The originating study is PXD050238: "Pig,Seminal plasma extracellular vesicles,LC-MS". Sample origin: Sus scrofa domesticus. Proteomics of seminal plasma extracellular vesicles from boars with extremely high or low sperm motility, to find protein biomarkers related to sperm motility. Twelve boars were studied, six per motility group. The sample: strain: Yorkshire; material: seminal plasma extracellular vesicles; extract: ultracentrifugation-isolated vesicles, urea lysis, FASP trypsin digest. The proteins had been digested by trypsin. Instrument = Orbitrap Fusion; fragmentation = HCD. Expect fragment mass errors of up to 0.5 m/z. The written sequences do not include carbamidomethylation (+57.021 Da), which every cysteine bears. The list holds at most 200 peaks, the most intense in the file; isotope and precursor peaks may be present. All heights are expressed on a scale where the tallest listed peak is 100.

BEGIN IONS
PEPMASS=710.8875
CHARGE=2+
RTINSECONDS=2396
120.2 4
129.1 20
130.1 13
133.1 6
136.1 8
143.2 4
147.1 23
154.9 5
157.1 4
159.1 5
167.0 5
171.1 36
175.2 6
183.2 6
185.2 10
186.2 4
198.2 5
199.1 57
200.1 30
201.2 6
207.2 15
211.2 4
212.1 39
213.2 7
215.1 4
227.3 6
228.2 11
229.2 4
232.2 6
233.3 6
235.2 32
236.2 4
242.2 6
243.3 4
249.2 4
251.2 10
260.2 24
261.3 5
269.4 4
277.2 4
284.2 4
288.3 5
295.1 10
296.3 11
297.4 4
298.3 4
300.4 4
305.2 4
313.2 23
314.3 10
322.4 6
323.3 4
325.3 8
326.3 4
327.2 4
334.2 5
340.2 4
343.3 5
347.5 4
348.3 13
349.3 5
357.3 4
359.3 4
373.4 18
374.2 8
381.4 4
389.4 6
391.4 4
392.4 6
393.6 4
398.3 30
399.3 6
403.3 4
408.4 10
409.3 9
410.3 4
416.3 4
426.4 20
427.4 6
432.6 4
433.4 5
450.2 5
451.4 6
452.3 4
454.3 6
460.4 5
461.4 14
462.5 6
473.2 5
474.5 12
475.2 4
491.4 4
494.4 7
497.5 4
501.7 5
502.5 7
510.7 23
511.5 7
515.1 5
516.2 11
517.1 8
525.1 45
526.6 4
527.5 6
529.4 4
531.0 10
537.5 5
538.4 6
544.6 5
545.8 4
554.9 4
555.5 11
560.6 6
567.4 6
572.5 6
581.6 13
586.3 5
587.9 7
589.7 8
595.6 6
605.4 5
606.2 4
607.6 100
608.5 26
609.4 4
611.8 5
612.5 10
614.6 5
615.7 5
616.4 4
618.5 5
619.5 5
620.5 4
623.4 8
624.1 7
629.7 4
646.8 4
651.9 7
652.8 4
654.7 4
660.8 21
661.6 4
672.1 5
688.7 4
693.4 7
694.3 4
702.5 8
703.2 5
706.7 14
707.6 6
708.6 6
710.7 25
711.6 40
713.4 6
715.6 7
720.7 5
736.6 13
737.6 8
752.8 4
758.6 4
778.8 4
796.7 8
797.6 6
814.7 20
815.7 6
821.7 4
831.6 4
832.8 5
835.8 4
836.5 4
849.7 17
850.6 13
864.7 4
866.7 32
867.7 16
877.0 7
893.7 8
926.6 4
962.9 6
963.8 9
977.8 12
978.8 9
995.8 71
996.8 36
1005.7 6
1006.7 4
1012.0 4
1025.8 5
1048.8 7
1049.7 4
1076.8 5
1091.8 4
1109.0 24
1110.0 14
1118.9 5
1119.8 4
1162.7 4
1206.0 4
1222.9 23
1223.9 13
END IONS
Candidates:
  TPNIECVPHLIK 99%
Modified residues: only the fixed ones; Theoretical neutral mass: 1419.7544 Da; Error: +4.2 ppm; Bond coverage: 11 of 11; Measured neutral mass: 1419.760 Da; Order taken from the database: none
Fragment assignments: 147.1 -> y1+ | 260.2 -> y2+ | 373.4 -> y3+ | 510.7 -> y4+ | 607.6 -> y5+ | 706.7 -> y6+ | 866.7 -> y7+ | 995.8 -> y8+ | 1109.0 -> y9+ | 1222.9 -> y10+ | 660.8 -> y11++ | 199.1 -> b2+ | 313.2 -> b3+ | 426.4 -> b4+ | 555.5 -> b5+ | 715.6 -> b6+ | 814.7 -> b7+ | 525.1 -> b9++ | 581.6 -> b10++ | 129.1 -> y1-H2O+ | 849.7 -> y7-NH3+ | 977.8 -> y8-H2O+ | 296.3 -> b3-NH3+ | 408.4 -> b4-H2O+ | 537.5 -> b5-H2O+ | 538.4 -> b5-NH3+ | 171.1 -> a2+ | 398.3 -> a4+ | 427.4 -> b4+ M+1 | 608.5 -> y5+ M+1 | 707.6 -> y6+ M+1 | 815.7 -> b7+ M+1 | 867.7 -> y7+ M+1 | 978.8 -> y8-H2O+ M+1 | 996.8 -> y8+ M+1 | 1110.0 -> y9+ M+1 | 1223.9 -> y10+ M+1